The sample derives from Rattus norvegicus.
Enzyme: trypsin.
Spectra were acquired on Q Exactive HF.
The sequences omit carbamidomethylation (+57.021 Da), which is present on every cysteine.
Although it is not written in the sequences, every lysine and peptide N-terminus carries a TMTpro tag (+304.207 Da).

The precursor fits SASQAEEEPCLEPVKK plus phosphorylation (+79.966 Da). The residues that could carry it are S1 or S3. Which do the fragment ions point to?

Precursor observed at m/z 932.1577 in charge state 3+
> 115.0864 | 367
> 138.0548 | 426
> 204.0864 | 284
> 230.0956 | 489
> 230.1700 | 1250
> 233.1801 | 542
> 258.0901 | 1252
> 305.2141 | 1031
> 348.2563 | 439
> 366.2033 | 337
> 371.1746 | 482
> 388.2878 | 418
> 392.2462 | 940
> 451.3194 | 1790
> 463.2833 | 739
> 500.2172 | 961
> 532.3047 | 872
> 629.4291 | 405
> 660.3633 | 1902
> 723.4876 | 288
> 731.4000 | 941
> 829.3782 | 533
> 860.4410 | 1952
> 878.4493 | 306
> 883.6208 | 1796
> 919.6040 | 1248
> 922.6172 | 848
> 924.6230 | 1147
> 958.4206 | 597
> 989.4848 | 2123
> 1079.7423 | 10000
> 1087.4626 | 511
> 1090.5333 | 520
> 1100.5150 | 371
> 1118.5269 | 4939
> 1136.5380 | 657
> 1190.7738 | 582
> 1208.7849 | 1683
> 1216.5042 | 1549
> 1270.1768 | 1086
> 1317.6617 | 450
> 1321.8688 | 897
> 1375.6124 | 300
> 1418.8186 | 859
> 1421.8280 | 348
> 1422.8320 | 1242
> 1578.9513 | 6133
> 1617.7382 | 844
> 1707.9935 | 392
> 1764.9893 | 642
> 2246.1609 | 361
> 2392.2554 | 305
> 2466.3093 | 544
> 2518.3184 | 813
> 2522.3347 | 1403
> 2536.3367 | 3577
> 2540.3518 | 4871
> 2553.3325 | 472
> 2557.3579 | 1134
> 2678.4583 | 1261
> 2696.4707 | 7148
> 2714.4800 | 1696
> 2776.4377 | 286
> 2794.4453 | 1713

Result: site S3, SAS[Phospho]QAEEEPCLEPVKK. Localization to S3 is in line with b1 at 392.2462 and b2 at 463.2833; localization to S1 is not.

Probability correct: 99%
Fragment annotation: 230.0956 -> int. PC-CO, 258.0901 -> int. PC, 305.2141 -> tag ion, 371.1746 -> int. PCL, 392.2462 -> b1, 451.3194 -> y1, 463.2833 -> b2, 500.2172 -> int. EPCL, 532.3047 -> b3-H3PO4, 629.4291 -> int. PVK, 660.3633 -> b4-H3PO4, 731.4000 -> b5-H3PO4, 829.3782 -> b5, 860.4410 -> b6-H3PO4, 883.6208 -> y2, 958.4206 -> b6, 989.4848 -> b7-H3PO4, 1079.7423 -> y4, 1087.4626 -> b7, 1118.5269 -> b8-H3PO4, 1190.7738 -> y5-H2O, 1208.7849 -> y5, 1216.5042 -> b8, 1321.8688 -> y6, 1375.6124 -> b10-H3PO4, 1578.9513 -> y8, 1617.7382 -> b12-H3PO4, 1707.9935 -> y9, 2246.1609 -> b15-H3PO4, 2794.4453 -> p